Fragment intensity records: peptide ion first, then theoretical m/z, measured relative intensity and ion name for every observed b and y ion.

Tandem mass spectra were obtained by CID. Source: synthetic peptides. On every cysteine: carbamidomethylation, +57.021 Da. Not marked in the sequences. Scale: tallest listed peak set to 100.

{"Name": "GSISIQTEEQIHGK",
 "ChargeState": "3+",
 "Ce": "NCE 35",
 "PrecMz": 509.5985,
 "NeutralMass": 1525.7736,
 "mz_array": [258.145, 345.177, 458.261, 471.238, 535.267, 591.809, 635.325, 691.867],
 "intensity_array": [1, 3, 1, 2, 10, 13, 100, 54],
 "label": ["b3", "b4", "b5", "y8²⁺", "y9²⁺", "y10²⁺", "y11²⁺", "y12²⁺"]}

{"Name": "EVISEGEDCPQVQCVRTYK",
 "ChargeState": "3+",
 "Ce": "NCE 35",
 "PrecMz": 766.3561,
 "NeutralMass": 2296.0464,
 "mz_array": [229.118, 342.202, 411.224, 413.716, 477.745, 527.279, 558.277, 639.835, 719.850, 744.341, 777.364, 841.885, 859.368, 870.396, 934.917, 978.433, 1034.975],
 "intensity_array": [1, 2, 3, 2, 2, 2, 2, 8, 11, 3, 14, 10, 1, 100, 26, 77, 38],
 "label": ["b2", "b3", "y3", "y6²⁺", "y7²⁺", "y8²⁺", "b5", "y10²⁺", "y11²⁺", "b7", "y12²⁺", "y13²⁺", "b8", "y14²⁺", "y15²⁺", "y16²⁺", "y17²⁺"]}

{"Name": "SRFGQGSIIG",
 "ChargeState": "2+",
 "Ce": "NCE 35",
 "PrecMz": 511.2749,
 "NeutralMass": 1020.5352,
 "mz_array": [189.123, 244.140, 302.207, 417.217, 446.261, 473.759, 576.289, 633.310, 720.342, 778.409, 833.426],
 "intensity_array": [12, 3, 1, 20, 2, 100, 4, 1, 3, 5, 48],
 "label": ["y2", "b2", "y3", "b8²⁺", "y5", "b9²⁺", "b5", "b6", "b7", "y8", "b8"]}

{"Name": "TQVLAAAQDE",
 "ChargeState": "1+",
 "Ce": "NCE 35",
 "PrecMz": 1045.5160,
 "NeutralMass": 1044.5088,
 "mz_array": [391.146, 442.266, 462.183, 513.303, 533.220, 584.340, 604.257, 655.377, 717.341, 783.436, 816.410, 898.463, 944.468],
 "intensity_array": [3, 5, 6, 26, 19, 66, 42, 100, 40, 84, 28, 96, 3],
 "label": ["y3", "b4", "y4", "b5", "y5", "b6", "y6", "b7", "y7", "b8", "y8", "b9", "y9"]}

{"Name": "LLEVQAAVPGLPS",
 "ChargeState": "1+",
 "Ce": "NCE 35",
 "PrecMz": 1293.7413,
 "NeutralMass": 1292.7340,
 "mz_array": [470.261, 569.329, 583.345, 711.404, 725.419, 824.488, 921.540, 978.562, 1091.646],
 "intensity_array": [3, 2, 2, 9, 7, 59, 3, 2, 100],
 "label": ["y5", "y6", "b5", "y8", "b7", "b8", "b9", "b10", "b11"]}

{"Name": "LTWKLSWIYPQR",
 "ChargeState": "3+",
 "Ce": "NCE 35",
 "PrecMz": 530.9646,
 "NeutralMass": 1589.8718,
 "mz_array": [175.119, 215.139, 282.150, 303.178, 338.692, 400.230, 401.218, 431.732, 458.258, 475.248, 514.800, 563.294, 595.838, 596.332, 642.397, 676.378, 688.877, 729.429, 739.401, 915.509, 1028.593, 1062.573, 1191.656],
 "intensity_array": [1, 10, 27, 3, 8, 100, 20, 7, 15, 2, 20, 84, 3, 23, 3, 12, 64, 4, 18, 26, 23, 1, 3],
 "label": ["y1", "b2", "y4²⁺", "y2", "y5²⁺", "y3", "b3", "y6²⁺", "b7²⁺", "y7²⁺", "b8²⁺", "y4", "y9²⁺", "b9²⁺", "b5", "y5", "y10²⁺", "b6", "y11²⁺", "b7", "b8", "y8", "b9"]}

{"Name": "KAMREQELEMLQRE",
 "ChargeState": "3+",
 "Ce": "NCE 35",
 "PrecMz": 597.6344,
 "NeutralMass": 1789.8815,
 "mz_array": [304.162, 338.676, 372.695, 432.220, 437.216, 459.739, 487.281, 493.758, 524.261, 545.304, 558.279, 588.290, 616.324, 623.800, 676.345, 680.342, 730.862, 744.382, 796.382, 805.387, 822.421, 831.901, 873.425, 918.471, 986.509, 1047.514, 1115.551],
 "intensity_array": [4, 2, 2, 20, 7, 3, 1, 25, 5, 30, 31, 4, 4, 14, 40, 12, 5, 5, 32, 31, 9, 100, 3, 9, 2, 3, 2],
 "label": ["y2", "y5²⁺", "b6²⁺", "y3", "b7²⁺", "y7²⁺", "b4", "b8²⁺", "y8²⁺", "y4", "b9²⁺", "y9²⁺", "b5", "b10²⁺", "y5", "b11²⁺", "y11²⁺", "b6", "y12²⁺", "y6", "b13²⁺", "y13²⁺", "b7", "y7", "b8", "y8", "b9"]}

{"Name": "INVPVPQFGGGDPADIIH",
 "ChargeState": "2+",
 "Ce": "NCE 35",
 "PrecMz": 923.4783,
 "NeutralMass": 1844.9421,
 "mz_array": [327.203, 382.245, 424.255, 497.272, 523.324, 620.377, 662.320, 665.362, 711.854, 748.435, 760.381, 780.389, 809.915, 837.410, 866.936, 894.432, 895.504, 951.453, 952.525, 1009.547, 1066.568, 1098.521, 1181.595, 1226.580, 1323.633, 1422.701, 1464.712, 1519.754, 1577.796, 1690.880],
 "intensity_array": [4, 6, 5, 2, 19, 2, 100, 51, 2, 5, 53, 5, 29, 7, 13, 8, 18, 13, 8, 4, 2, 9, 37, 1, 77, 2, 7, 20, 5, 16],
 "label": ["b3", "y3", "b4", "y4", "b5", "b6", "y13²⁺", "y6", "y14²⁺", "b7", "y15²⁺", "y7", "y16²⁺", "y8", "y17²⁺", "y9", "b8", "y10", "b9", "b10", "b11", "y11", "b12", "y12", "y13", "y14", "b15", "y15", "b16", "b17"]}

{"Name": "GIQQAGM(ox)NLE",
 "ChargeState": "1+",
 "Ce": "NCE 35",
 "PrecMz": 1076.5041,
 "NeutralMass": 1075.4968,
 "mz_array": [375.187, 498.267, 522.223, 555.289, 579.244, 650.281, 702.324, 778.340, 816.367, 906.399, 929.451],
 "intensity_array": [2, 9, 3, 3, 10, 23, 12, 19, 20, 30, 100],
 "label": ["y3", "b5", "y4", "b6", "y5", "y6", "b7", "y7", "b8", "y8", "b9"]}

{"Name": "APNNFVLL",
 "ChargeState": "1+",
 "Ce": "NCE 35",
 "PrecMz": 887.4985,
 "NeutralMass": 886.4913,
 "mz_array": [344.254, 397.183, 544.251, 643.320, 719.409, 756.404, 816.461],
 "intensity_array": [3, 6, 38, 100, 3, 97, 6],
 "label": ["y3", "b4", "b5", "b6", "y6", "b7", "y7"]}

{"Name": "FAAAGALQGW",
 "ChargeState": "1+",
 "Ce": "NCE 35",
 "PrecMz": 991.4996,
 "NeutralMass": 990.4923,
 "mz_array": [390.177, 418.208, 489.246, 503.261, 574.298, 602.330, 631.320, 702.357, 730.388, 773.394, 787.410, 844.431],
 "intensity_array": [4, 4, 15, 10, 13, 52, 13, 30, 97, 40, 100, 3],
 "label": ["y3", "b5", "b6", "y4", "y5", "b7", "y6", "y7", "b8", "y8", "b9", "y9"]}